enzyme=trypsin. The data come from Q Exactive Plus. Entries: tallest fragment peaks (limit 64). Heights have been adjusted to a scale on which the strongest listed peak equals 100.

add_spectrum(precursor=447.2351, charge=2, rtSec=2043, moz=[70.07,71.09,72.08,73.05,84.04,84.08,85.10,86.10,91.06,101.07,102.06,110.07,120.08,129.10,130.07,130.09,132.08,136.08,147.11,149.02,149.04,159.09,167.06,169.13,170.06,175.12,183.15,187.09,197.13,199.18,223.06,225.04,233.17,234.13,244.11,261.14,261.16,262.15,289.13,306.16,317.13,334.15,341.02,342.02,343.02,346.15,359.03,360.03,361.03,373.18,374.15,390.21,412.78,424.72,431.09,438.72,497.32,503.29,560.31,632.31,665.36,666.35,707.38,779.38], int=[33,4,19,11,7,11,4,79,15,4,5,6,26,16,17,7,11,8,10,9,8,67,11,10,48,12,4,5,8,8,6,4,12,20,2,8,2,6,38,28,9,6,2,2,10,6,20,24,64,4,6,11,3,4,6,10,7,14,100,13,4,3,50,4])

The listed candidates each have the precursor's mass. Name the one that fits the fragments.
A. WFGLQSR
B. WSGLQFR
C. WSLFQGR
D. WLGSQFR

(A)
Matches among the b and y ions: 8 for A, 2 for B, 2 for C and 2 for D.

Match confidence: high
Peaks accounted for: 175.12 [y1], 262.15 [y2], 390.21 [y3], 503.29 [y4], 560.31 [y5], 707.38 [y6], 334.15 [b2], 632.31 [b5], 373.18 [y3-NH3], 306.16 [a2], 438.72 [precursor-NH3^2], 84.04 [Imm-Q-NH3], 86.10 [Imm-L/I], 101.07 [Imm-Q], 120.08 [Imm-F], 159.09 [Imm-W]